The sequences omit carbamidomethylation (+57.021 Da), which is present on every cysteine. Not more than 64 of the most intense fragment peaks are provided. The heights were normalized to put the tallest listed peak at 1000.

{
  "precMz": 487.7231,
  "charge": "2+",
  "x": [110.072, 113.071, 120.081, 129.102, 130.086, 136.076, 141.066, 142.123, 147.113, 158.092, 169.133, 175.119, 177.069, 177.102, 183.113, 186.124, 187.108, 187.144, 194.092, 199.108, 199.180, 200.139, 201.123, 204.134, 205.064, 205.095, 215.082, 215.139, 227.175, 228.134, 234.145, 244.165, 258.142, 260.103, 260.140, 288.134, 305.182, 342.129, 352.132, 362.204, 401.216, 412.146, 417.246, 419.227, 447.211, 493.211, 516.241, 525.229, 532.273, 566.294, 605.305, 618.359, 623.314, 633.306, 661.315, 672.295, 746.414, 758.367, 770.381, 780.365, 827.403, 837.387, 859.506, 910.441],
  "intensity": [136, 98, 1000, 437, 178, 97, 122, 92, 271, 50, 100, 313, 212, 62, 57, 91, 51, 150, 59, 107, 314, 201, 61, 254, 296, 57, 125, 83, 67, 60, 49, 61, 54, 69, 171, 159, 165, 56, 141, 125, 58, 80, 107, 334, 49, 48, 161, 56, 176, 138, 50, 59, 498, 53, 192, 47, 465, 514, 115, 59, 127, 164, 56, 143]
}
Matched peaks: {"y_1 +K": 147.113, "y_2 +G": 204.134, "y_3 +T": 305.182, "y_4 +G": 362.204, "y_5 +G": 419.227, "y_6 +F": 566.294, "y_7 +G": 623.314, "y_8 +F": 770.381, "y_9 +G": 827.403, "b_2 +M(ox)G": 205.064, "b_3 +F": 352.132, "y_1-H2O": 129.102, "y_1-NH3": 130.086, "y_2-H2O": 186.124, "y_2-NH3": 187.108, "y_5-H2O": 401.216, "y_7-H2O": 605.305, "b_2-CH4SO": 141.066, "b_3-CH4SO": 288.134, "a_2": 177.069, "Imm-F": 120.081}
First choice: M(ox)GFGFGGTGK 0.99
Theoretical neutral mass: 973.4328 Da
Precursor mass error: -1.1 ppm
Matched intensity: 48%
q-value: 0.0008
Order taken from the database: none

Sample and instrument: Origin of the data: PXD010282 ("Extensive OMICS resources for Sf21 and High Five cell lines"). The study's record names Spodoptera frugiperda and Trichoplusia ni. Sample details: strain: Sf21; material: cells; extract: tryptic peptides, high pH reversed-phase prefractionated; method: MaxQuant Andromeda peak list, HCD FTMS. The digestion used trypsin. Fragment m/z values are singly charged equivalents where a charge could be assigned, and as recorded otherwise.